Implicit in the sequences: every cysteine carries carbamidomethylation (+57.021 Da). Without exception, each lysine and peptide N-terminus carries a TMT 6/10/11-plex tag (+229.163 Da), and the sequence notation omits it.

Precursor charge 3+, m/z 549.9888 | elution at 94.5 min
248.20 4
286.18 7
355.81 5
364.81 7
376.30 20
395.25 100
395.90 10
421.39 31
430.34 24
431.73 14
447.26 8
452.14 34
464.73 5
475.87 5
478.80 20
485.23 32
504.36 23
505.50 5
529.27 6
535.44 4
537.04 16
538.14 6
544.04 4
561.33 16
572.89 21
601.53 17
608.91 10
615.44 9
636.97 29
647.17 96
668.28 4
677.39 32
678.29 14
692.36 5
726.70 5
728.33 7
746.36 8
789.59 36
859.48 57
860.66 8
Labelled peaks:
m/z 376.30: y1
m/z 447.26: y2
m/z 504.36: y3
m/z 561.33: y4
m/z 692.36: y5
m/z 789.59: y6
m/z 395.25: y6^2
m/z 452.14: y7^2
m/z 746.36: b5
m/z 859.48: b6
m/z 478.80: b7^2
m/z 572.89: b9^2
m/z 601.53: b10^2
m/z 636.97: b11^2
m/z 728.33: b5-18
m/z 421.39: b6-18^2
m/z 535.44: b8-18^2
m/z 430.34: b6^2 or y2-17
m/z 505.50: y3 13C
m/z 860.66: b6 13C
Peptide: NSLTTLPMGGAK (confident)
Mods: only the fixed ones | Molecular formula: C66[13C]8H128N16[15N]2O21S | Calculated mass: 1646.9431 Da | Precursor error: +0.9 ppm | Matched intensity: 62% | Residues the ladder does not order: N1-T5

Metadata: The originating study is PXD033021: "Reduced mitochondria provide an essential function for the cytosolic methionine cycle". This one is from Paratrimastix pyriformis. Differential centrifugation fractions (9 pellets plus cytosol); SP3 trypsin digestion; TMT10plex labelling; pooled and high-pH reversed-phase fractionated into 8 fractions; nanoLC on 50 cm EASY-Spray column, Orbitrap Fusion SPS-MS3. Conditions of this sample: material: cells; tmt channels: differential centrifugation subcellular fractions (LOPIT). The proteins underwent trypsin digestion. Precursors were fragmented using CID; instrument: Orbitrap Fusion. Fragment masses are of low resolution, good to about 0.5 m/z.